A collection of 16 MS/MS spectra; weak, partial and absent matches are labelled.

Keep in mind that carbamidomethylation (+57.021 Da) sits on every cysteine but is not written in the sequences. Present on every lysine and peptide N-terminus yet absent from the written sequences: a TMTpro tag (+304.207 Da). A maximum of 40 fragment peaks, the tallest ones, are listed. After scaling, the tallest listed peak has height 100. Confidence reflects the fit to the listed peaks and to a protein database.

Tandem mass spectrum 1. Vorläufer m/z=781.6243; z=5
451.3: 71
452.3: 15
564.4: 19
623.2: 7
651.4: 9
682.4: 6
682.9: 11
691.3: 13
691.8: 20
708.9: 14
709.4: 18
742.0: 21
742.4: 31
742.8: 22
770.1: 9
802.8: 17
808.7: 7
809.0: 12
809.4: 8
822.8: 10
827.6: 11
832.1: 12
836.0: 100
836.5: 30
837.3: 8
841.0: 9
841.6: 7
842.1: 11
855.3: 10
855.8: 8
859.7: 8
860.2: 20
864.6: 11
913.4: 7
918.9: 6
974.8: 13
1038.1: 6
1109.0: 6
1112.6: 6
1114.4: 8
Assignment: MLLADQGQSWKEEVVTVETWQEGSLK
ID confidence: good, 90%
Also possible: n/a
PTMs: only the fixed ones | Precursor error: -1.5 ppm | Bonds covered: 4 of 25 | Order taken from the database: M1-V14, V15-G23
Annotation: 451.3 y1 +K; 564.4 y2 +L; 651.4 y3 +S; 841.0 y12++; 1112.6 b14++; 691.3 y9++ or y4-NH3; 452.3 y1 M+1

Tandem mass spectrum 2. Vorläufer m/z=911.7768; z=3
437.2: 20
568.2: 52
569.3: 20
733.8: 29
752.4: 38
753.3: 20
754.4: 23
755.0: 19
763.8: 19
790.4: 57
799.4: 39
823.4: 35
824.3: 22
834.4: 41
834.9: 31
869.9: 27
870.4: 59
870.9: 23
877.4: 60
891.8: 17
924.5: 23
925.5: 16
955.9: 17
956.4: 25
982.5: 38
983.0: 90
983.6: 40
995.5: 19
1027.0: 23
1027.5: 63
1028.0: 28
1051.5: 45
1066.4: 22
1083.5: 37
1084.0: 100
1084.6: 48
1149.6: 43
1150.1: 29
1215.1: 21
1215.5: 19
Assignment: SFVEVNEEGTEAAAATAAIMMMR
ID confidence: good, 90%
Also possible: n/a
PTMs: only the fixed ones | Precursor error: -2.1 ppm | Bonds covered: 12 of 22 | Order taken from the database: S1-N6, E7-E11, M22-R23
Annotation: 437.2 y3 +MMR; 568.2 y4 +M; 752.4 y6 +AI; 823.4 y7 +A; 924.5 y8 +T; 995.5 y9 +A; 1066.4 y10 +A; 877.4 y17++; 763.8 b11++; 799.4 b12++ +A; 834.4 b13++ +A; 870.4 b14++ +A; 956.4 b16++ +AT; 1027.5 b18++ +AA; 1084.0 b19++ +I; 1215.1 b21++ +MM; 754.4 b11-H2O++; 982.5 b17-H2O++; 753.3 y6 M+1; 824.3 y7 M+1; 925.5 y8 M+1

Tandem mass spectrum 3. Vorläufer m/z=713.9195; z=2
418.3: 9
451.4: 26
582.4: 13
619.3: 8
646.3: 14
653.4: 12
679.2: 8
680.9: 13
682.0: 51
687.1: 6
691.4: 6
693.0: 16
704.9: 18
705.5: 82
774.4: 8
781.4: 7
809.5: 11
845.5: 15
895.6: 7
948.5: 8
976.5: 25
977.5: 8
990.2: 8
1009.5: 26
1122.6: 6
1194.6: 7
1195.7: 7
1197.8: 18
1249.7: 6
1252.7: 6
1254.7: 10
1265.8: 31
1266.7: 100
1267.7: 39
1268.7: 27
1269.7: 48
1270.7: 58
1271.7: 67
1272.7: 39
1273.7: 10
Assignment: LNNQAMK
ID confidence: firm, 99%
Also possible: n/a
PTMs: only the fixed ones | Precursor error: -1.0 ppm | Bonds covered: 6 of 6 | Order taken from the database: none
Annotation: 451.4 y1 +K; 582.4 y2 +M; 653.4 y3 +A; 781.4 y4 +Q; 895.6 y5 +N; 1009.5 y6 +N; 418.3 b1 +L; 646.3 b3 +NN; 774.4 b4 +Q; 845.5 b5 +A; 976.5 b6 +M; 948.5 a6; 704.9 precursor-H2O++; 977.5 b6 M+1

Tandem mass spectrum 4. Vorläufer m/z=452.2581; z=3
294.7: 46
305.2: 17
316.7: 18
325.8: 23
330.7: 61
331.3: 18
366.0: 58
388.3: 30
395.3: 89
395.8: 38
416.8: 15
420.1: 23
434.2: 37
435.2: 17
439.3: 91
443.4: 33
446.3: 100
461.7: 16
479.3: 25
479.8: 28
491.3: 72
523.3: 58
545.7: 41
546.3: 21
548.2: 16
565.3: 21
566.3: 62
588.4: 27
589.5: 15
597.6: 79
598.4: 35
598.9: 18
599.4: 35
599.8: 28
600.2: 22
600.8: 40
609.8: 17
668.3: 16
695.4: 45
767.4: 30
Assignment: EGGNQNK
ID confidence: good, 85%
Also possible: something else, speculative, 15%
PTMs: only the fixed ones | Precursor error: +2.0 ppm | Bonds covered: 4 of 6 | Order taken from the database: N4-Q5, N6-K7
Annotation: 565.3 y2 +NK; 461.7 y6++; 434.2 b1 +E; 491.3 b2 +G; 548.2 b3 +G; 395.8 b5++ +NQ; 446.3 precursor-H2O+++

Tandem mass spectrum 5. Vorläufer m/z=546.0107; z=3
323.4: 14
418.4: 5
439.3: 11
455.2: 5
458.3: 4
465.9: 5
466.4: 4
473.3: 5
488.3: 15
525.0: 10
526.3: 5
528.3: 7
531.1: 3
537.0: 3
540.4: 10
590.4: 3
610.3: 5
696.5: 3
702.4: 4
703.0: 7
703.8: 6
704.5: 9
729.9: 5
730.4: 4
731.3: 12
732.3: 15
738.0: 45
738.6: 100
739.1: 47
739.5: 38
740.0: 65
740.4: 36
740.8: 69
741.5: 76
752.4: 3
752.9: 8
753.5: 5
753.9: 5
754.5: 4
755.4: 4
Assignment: LQAAGNAVKR
ID confidence: tentative, 60%
Also possible: something else, tentative, 40%
Annotation: 418.4 b1 +L; 731.3 b9++; 590.4 y2-NH3; 528.3 b2-H2O; 540.4 precursor-H2O+++

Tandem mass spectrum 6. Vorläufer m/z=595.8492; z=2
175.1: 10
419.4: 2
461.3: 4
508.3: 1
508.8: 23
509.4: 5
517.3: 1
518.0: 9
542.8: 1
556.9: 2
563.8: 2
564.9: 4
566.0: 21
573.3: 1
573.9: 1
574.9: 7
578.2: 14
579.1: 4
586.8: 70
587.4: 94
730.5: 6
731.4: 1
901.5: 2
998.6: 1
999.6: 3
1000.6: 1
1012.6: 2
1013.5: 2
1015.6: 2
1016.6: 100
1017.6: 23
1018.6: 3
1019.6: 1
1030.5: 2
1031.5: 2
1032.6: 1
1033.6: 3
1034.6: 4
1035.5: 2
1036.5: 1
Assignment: RGQAALDR
ID confidence: good, 90%
Also possible: n/a
PTMs: only the fixed ones | Precursor error: -1.1 ppm | Bonds covered: 3 of 7 | Order taken from the database: G2-L6
Annotation: 175.1 y1 +R; 730.5 y7; 461.3 b1 +R; 901.5 b6; 1016.6 b7 +D; 508.8 b7++; 998.6 b7-H2O; 999.6 b7-NH3; 586.8 precursor-H2O++; 731.4 y7 M+1; 1000.6 b7-NH3 M+1; 1017.6 b7 M+1

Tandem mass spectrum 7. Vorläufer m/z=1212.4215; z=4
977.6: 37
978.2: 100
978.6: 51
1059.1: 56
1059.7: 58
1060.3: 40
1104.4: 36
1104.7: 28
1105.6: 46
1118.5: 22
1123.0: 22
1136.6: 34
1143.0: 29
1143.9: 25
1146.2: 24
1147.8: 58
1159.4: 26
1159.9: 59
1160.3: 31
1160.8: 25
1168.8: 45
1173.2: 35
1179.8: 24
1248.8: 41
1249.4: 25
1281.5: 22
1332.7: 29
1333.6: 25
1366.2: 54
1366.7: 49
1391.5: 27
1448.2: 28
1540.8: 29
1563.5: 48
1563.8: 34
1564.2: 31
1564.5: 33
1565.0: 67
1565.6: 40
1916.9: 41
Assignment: LNLAFVANLFNKYPALTKPENQDIDWTLLEGETR
ID confidence: tentative, 60%
Also possible: something else, tentative, 40%
Annotation: 1104.4 y9; 1332.7 y11 +ID; 1281.5 y19++; 1147.8 b8; 977.6 b12++; 1059.1 b13++ +Y; 1143.0 b15++ +PA; 1333.6 y11 M+1

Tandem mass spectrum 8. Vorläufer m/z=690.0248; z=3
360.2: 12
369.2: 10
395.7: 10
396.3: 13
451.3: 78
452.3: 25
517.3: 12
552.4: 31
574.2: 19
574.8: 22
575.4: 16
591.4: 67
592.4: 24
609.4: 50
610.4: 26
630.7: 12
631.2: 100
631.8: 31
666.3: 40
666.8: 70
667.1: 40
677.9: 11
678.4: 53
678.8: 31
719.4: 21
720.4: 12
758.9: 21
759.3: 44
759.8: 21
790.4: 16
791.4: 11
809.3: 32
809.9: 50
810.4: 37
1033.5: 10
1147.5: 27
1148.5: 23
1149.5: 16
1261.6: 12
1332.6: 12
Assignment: QCFYEDIAQGTK
ID confidence: good, 90%
Also possible: n/a
PTMs: only the fixed ones | Precursor error: -3.2 ppm | Bonds covered: 6 of 11 | Order taken from the database: Q1-D6
Annotation: 451.3 y1 +K; 552.4 y2 +T; 609.4 y3 +G; 369.2 y4++ +Q; 1147.5 b6; 631.2 b7++ +I; 666.8 b8++ +A; 759.3 b10++ +QG; 809.3 b11++ +T; 719.4 y4-H2O; 790.4 y5-H2O; 574.2 b6++ or y8-H2O++; 452.3 y1 M+1; 610.4 y3 M+1; 720.4 y4-H2O M+1; 1148.5 b6 M+1

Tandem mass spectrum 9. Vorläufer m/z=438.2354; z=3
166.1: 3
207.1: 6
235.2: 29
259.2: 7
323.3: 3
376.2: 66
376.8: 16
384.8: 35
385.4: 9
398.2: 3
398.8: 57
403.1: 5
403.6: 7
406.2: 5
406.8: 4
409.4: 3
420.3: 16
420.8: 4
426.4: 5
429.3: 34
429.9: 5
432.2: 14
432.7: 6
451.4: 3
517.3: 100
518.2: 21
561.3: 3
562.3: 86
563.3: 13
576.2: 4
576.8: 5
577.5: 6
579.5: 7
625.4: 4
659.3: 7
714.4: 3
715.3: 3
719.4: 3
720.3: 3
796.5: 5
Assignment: QEPHPGTSR
ID confidence: firm, 98%
Also possible: n/a
PTMs: only the fixed ones | Precursor error: -0.9 ppm | Bonds covered: 4 of 8 | Order taken from the database: Q1-E2, G6-R9
Annotation: 420.3 y4; 517.3 y5 +P; 259.2 y5++; 376.2 y7++ +PH; 562.3 b2 +QE; 659.3 b3 +P; 796.5 b4 +H; 398.8 b4++; 518.2 y5 M+1; 563.3 b2 M+1

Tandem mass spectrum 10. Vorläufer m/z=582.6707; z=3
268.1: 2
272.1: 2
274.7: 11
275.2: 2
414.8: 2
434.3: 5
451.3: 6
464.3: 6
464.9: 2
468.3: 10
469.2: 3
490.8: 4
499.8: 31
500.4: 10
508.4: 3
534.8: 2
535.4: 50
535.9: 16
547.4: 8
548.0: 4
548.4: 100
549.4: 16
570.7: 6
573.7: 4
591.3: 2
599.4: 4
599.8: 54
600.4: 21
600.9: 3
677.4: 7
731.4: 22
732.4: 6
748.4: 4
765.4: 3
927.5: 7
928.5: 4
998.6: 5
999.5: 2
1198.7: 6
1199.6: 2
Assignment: EPAEPVAAEPK
ID confidence: firm, 99%
Also possible: n/a
PTMs: only the fixed ones | Precursor error: +2.6 ppm | Bonds covered: 6 of 10 | Order taken from the database: E1-E4, P5-V6
Annotation: 451.3 y1 +K; 548.4 y2 +P; 274.7 y2++; 677.4 y3 +E; 748.4 y4 +A; 508.4 y7++ +PVA; 731.4 b4; 927.5 b6 +PV; 464.3 b6++; 998.6 b7 +A; 499.8 b7++; 535.4 b8++ +A; 599.8 b9++ +E; 599.4 y9-H2O++; 490.8 b7-H2O++; 549.4 y2 M+1; 732.4 b4 M+1; 928.5 b6 M+1; 999.5 b7 M+1

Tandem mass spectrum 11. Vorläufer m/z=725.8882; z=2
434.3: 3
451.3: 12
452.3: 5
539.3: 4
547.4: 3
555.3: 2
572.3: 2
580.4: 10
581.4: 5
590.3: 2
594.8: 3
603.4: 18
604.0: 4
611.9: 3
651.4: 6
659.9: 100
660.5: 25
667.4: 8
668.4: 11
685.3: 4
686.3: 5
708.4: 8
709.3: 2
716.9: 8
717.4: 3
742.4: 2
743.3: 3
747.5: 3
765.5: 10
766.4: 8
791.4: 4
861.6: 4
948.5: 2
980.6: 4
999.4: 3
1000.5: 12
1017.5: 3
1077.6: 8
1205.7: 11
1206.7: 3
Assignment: ELLSNSEQLN
ID confidence: firm, 99%
Also possible: n/a
PTMs: only the fixed ones | Precursor error: -1.2 ppm | Bonds covered: 8 of 9 | Order taken from the database: L9-N10
Annotation: 590.3 y5; 791.4 y7 +SN; 1017.5 y9 +LL; 434.3 b1 +E; 547.4 b2 +L; 660.5 b3 +L; 747.5 b4 +S; 861.6 b5 +N; 948.5 b6 +S; 1077.6 b7 +E; 1205.7 b8 +Q; 572.3 y5-H2O; 686.3 y6-H2O; 1000.5 y9-NH3; 716.9 precursor-H2O++; 1206.7 b8 M+1

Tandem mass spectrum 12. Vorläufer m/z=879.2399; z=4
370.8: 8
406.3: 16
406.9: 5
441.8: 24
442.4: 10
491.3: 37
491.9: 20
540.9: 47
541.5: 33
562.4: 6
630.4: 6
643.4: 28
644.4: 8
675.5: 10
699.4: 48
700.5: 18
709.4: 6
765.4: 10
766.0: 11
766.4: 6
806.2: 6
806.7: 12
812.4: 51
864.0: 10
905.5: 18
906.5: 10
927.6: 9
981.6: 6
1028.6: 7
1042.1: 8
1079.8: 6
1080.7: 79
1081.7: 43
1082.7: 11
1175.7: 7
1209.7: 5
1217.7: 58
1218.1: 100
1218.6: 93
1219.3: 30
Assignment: VAPAPAAVVPPTGPGMAPVPTGVFTDIPISNIR
ID confidence: good, 90%
Also possible: n/a
PTMs: only the fixed ones | Precursor error: -2.4 ppm | Bonds covered: 11 of 32 | Order taken from the database: V1-A4, P10-V23, P28-R33
Annotation: 699.4 y6; 812.4 y7 +I; 406.9 y7++; 927.6 y8 +D; 1028.6 y9 +T; 1175.7 y10 +F; 1218.1 y24++; 643.4 b4; 370.8 b5++ +P; 406.3 b6++ +A; 441.8 b7++ +A; 981.6 b8 +V; 491.3 b8++; 1080.7 b9 +V; 540.9 b9++; 765.4 y14++ or b14++; 644.4 b4 M+1; 700.5 y6 M+1; 1081.7 b9 M+1

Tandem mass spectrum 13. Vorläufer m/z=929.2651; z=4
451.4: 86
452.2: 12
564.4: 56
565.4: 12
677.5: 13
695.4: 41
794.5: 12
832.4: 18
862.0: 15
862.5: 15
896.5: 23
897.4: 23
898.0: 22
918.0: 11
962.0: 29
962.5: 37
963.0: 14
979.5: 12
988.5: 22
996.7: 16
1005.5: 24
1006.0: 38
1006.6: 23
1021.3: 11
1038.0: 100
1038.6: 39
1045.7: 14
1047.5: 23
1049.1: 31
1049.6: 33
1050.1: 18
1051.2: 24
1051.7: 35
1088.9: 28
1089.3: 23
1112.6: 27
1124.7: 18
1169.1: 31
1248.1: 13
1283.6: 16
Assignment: LLIPERDPLEEIAESSPQTAANSAAELLK
ID confidence: good, 90%
Also possible: n/a
PTMs: only the fixed ones | Precursor error: -1.9 ppm | Bonds covered: 10 of 28 | Order taken from the database: L1-I12, P17-A20, N22-E26
Annotation: 451.4 y1 +K; 564.4 y2 +L; 677.5 y3 +L; 896.5 y15++; 862.0 b12++; 897.4 b13++ +A; 962.0 b14++ +E; 1006.0 b15++ +S; 1049.1 b16++ +S; 1248.1 b20++; 1283.6 b21++ +A; 1124.7 b7-NH3; 996.7 y17++ or b15-H2O++; 452.2 y1 M+1; 565.4 y2 M+1

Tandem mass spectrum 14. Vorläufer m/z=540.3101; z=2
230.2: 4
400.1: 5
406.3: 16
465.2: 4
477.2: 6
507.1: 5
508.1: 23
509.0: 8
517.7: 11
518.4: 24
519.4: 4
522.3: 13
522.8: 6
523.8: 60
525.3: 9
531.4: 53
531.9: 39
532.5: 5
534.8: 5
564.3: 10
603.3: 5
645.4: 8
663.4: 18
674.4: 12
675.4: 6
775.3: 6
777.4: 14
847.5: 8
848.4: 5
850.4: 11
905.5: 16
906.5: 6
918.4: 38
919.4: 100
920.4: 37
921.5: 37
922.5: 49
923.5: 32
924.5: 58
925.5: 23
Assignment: TASVNQR
ID confidence: firm, 99%
Also possible: n/a
PTMs: only the fixed ones | Precursor error: +0.1 ppm | Bonds covered: 6 of 6 | Order taken from the database: none
Annotation: 603.3 y5; 674.4 y6 +A; 406.3 b1 +T; 477.2 b2 +A; 564.3 b3 +S; 663.4 b4 +V; 777.4 b5 +N; 905.5 b6 +Q; 400.1 y3-NH3; 645.4 b4-H2O; 531.4 precursor-H2O++; 675.4 y6 M+1; 906.5 b6 M+1

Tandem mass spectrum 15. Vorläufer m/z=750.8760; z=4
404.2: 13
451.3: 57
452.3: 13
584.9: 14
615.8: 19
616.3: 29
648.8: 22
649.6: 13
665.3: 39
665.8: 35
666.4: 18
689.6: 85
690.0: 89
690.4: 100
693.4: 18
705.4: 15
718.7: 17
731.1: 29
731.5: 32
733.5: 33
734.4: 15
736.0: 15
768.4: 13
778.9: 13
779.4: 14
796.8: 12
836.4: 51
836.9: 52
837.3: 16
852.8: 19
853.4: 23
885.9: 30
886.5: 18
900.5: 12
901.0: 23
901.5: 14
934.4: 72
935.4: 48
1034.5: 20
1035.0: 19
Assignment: YYSSEPQAVDFLECAEEARK
ID confidence: good, 90%
Also possible: n/a
PTMs: only the fixed ones | Precursor error: -2.8 ppm | Bonds covered: 8 of 19 | Order taken from the database: Y1-E5, P6-A8, E13-E16, E17-R19
Annotation: 451.3 y1 +K; 404.2 y4++ +EAR; 705.4 y9++; 778.9 y10++ +F; 836.9 y11++ +D; 885.9 y12++ +V; 1034.5 y15++ +PQA; 690.0 y15+++; 934.4 b5; 796.8 b11++; 853.4 b12++ +L; 690.4 a3; 452.3 y1 M+1; 935.4 b5 M+1

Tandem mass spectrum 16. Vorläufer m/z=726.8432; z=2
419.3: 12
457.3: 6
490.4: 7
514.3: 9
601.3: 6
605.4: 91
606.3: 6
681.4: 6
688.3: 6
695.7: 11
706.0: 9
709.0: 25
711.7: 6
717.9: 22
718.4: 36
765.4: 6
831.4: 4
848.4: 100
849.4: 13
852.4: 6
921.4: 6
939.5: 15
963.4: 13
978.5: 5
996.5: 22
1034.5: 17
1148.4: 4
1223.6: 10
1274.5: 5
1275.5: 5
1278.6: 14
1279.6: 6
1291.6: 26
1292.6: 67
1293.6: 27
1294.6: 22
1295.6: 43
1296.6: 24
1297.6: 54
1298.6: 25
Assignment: NADCSSGPGQR
ID confidence: firm, 99%
Also possible: n/a
PTMs: only the fixed ones | Precursor error: -2.0 ppm | Bonds covered: 8 of 10 | Order taken from the database: P8-Q10
Annotation: 457.3 y4; 514.3 y5 +G; 601.3 y6 +S; 688.3 y7 +S; 848.4 y8 +C; 963.4 y9 +D; 1034.5 y10 +A; 419.3 b1 +N; 490.4 b2 +A; 605.4 b3 +D; 765.4 b4 +C; 852.4 b5 +S; 939.5 b6 +S; 996.5 b7 +G; 1278.6 b10 +PGQ; 831.4 y8-NH3; 921.4 b6-H2O; 978.5 b7-H2O; 717.9 precursor-H2O++; 606.3 b3 M+1; 849.4 y8 M+1; 1279.6 b10 M+1

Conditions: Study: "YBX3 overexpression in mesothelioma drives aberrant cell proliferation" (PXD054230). Taxon: Homo sapiens. Experimental condition: material: cultured cells; mixed conditions: mesothelioma patient-derived cell lines 7T, 8T, 13T and healthy primary control cells. Digestion enzyme: trypsin. The instrument in this experiment was Orbitrap Fusion Lumos; ions were fragmented by CID. The fragment scans are low resolution (about ±0.5 m/z).